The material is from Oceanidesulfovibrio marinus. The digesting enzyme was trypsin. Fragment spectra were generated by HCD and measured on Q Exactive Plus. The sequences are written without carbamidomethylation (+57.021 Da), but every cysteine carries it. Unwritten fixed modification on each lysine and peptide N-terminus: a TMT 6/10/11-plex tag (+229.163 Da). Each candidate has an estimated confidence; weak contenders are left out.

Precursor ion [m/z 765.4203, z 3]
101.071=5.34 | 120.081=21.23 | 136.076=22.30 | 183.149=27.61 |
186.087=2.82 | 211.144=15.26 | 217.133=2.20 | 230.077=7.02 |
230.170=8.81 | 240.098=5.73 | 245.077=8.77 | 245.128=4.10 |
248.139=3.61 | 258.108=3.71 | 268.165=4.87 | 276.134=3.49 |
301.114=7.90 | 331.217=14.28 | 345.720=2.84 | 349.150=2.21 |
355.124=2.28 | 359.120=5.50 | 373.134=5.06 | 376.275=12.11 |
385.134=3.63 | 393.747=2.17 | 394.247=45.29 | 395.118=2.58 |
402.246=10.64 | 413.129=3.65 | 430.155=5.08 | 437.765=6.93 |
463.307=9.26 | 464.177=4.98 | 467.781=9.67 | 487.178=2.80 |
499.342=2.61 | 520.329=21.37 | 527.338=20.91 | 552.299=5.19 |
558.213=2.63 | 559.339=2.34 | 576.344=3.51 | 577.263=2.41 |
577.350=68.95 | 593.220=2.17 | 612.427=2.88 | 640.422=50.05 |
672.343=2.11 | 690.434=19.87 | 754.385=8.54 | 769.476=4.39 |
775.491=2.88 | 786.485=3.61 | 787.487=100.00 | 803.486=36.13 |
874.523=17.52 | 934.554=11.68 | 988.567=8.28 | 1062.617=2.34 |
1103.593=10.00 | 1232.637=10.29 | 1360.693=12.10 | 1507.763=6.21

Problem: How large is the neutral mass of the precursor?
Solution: The expression (m/z − 1.00728) × 3 evaluates to 2293.239 Da.

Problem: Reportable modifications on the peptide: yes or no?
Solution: No.

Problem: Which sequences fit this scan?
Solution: TPVLYANDEQFPLGGSK
Match probability: 99%

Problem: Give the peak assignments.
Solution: [(101.07, "immonium Q"), (120.08, "immonium F"), (136.08, "immonium Y"), (183.15, "int. PL-CO"), (186.09, "int. AN"), (211.14, "int. PL"), (217.13, "int. FP-CO"), (230.08, "int. ND"), (230.17, "whole tag"), (240.10, "int. EQ-H2O"), (245.08, "int. DE"), (245.13, "int. FP"), (248.14, "int. QF-CO"), (258.11, "int. EQ"), (268.17, "int. PLG"), (276.13, "int. QF"), (301.11, "int. AND"), (331.22, "b1"), (345.72, "y5^2"), (349.15, "int. YAN"), (355.12, "int. DEQ-H2O"), (359.12, "int. NDE"), (373.13, "int. DEQ"), (376.28, "y1"), (394.25, "y6^2"), (430.16, "int. ANDE"), (463.31, "y2"), (464.18, "int. YAND"), (467.78, "y7^2"), (487.18, "int. NDEQ"), (499.34, "a3"), (520.33, "y3"), (527.34, "b3"), (559.34, "y4-H2O"), (577.35, "y4"), (612.43, "a4"), (640.42, "b4"), (690.43, "y5"), (769.48, "y6-H2O"), (775.49, "a5"), (787.49, "y6"), (803.49, "b5"), (874.52, "b6"), (934.55, "y7"), (988.57, "b7"), (1062.62, "y8"), (1103.59, "b8"), (1232.64, "b9"), (1360.69, "b10"), (1507.76, "b11")]

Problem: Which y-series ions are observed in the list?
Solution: y1, y2, y3, y4, y5, y6, y7 and y8.

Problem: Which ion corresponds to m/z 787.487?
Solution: Ion: y6. m/z: 787.487. Corresponds to the last 6 residues (PLGGSK), charge 1+.

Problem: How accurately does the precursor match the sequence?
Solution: The deviation from the calculated m/z of 765.4193 is +1.3 ppm.

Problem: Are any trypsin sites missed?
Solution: No, none.